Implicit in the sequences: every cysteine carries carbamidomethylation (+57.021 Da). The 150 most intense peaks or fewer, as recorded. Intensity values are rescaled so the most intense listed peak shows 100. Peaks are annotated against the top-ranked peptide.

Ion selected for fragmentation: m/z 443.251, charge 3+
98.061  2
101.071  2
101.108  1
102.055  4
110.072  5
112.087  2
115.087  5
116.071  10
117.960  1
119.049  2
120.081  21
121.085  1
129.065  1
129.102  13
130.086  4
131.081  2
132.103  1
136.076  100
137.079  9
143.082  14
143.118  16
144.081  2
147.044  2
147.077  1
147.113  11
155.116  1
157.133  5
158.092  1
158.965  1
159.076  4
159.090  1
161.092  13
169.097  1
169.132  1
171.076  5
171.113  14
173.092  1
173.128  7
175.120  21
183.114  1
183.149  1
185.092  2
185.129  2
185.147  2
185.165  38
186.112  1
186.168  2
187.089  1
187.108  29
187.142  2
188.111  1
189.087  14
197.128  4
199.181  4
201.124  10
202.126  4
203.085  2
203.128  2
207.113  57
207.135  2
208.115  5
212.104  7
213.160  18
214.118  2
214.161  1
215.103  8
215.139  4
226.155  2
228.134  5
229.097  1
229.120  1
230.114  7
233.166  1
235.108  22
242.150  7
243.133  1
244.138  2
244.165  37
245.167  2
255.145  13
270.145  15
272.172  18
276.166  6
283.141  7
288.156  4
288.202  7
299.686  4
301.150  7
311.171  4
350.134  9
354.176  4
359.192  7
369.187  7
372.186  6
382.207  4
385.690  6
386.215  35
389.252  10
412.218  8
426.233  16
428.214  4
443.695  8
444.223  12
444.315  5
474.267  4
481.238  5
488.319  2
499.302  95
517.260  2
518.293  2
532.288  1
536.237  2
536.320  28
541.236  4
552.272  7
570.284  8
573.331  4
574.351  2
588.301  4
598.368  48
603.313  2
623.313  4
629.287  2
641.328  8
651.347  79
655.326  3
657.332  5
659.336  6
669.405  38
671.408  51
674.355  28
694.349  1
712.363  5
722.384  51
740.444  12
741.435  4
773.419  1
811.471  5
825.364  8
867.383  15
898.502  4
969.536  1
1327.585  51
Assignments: y1 +R 175.120, y2 +P 272.172, y3 +N 386.215, y4 +I 499.302, y5 +V 598.368, y5++ 299.686, y6 +A 669.405, y7 +A 740.444, y8 +A 811.471, y9 +S 898.502, y10 +A 969.536, b2 +ST 189.087, b3 +V 288.156, b4 +A 359.192, b6 +AS 517.260, b7 +A 588.301, b8 +A 659.336, y1-NH3 158.092, y2-NH3 255.145, y3-NH3 369.187, b2-H2O 171.076, b3-H2O 270.145, b5-H2O 412.218, b7-H2O 570.284, b8-H2O 641.328, b9-H2O 712.363, a2 161.092, internal AAS-H2O 212.104, internal AAA 214.118, internal AAS 230.114, internal VAA 242.150, internal AASA 301.150, imm. R-NH3 112.087
Possible identities:
  STVAASAAAVINPR: 99%
Chemical formula: C56H98N18O19 | Calculated mass: 1326.7256 Da | Observed mass: 1326.731 Da

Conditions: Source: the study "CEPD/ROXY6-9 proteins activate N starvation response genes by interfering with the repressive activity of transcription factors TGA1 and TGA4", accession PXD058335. Sampled organism(s): Arabidopsis thaliana. Sample conditions: strain: Col-0; material: root; treatment: biotin 150 µM, 1 h; extract: streptavidin pull-down of biotinylated proteins. Digestion of the proteins employed trypsin. The measurements were made on Q Exactive HF. Multiply charged fragments may be listed at their singly charged m/z, since the data were charge-deconvoluted.